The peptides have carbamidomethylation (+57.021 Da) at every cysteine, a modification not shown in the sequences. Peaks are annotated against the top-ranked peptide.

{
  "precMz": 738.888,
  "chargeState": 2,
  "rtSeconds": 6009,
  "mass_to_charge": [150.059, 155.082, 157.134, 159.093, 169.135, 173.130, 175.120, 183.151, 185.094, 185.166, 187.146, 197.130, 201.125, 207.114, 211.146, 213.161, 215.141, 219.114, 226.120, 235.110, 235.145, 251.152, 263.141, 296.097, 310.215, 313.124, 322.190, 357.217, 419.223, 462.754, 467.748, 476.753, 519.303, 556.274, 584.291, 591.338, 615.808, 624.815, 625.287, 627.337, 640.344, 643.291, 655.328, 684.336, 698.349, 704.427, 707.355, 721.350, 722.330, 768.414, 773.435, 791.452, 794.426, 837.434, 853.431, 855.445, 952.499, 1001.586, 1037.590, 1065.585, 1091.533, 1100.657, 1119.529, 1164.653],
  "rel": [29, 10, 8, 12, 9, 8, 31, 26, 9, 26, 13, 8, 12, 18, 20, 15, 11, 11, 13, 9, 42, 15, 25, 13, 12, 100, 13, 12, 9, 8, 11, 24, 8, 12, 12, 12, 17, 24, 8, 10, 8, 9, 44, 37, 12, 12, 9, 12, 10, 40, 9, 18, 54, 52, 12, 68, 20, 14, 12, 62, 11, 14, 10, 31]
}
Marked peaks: 150.059 is y1; 313.124 is y2; 213.161 is b2; 584.291 is b5; 655.328 is b6; 768.414 is b7; 855.445 is b8; 952.499 is b9; 476.753 is b9^2; 1065.585 is b10; 1164.653 is b11; 791.452 is b8-64; 837.434 is b8-18; 419.223 is b8-18^2; 467.748 is b9-18^2; 1001.586 is b10-64; 1100.657 is b11-64; 185.166 is a2; 627.337 is a6; 1037.590 is a10; 173.130 is int LS-28; 183.151 is int PI-28; 185.094 is int SP; 201.125 is int LS; 211.146 is int PI; 235.145 is int VY-28; 263.141 is int VY; 310.215 is int PIV; 322.190 is int HAL
Leading candidate: IVSM[Oxidation]HALSPIVYM (confidence 85%); alternatively IVSMH[Oxidation]ALSPIVYM (confidence 10%)
Modifications: oxidation on M4 | Elemental formula: C67H109N15O18S2 | Species: Bombyx mori | Precursor neutral mass: 1475.761 Da | Specificity: one end was not made by the enzyme

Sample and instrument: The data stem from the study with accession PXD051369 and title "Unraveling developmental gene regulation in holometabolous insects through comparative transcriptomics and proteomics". Sample from Bombyx mori. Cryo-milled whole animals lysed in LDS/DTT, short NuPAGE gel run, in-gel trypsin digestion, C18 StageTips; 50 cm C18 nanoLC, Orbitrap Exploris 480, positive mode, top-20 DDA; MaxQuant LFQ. Conditions of this sample: material: whole animal; time: egg, freshly laid (white); stage: egg. Peptides were produced with trypsin as the protease. The peptide ions were fragmented by HCD; the mass spectrometer was Orbitrap Exploris 480.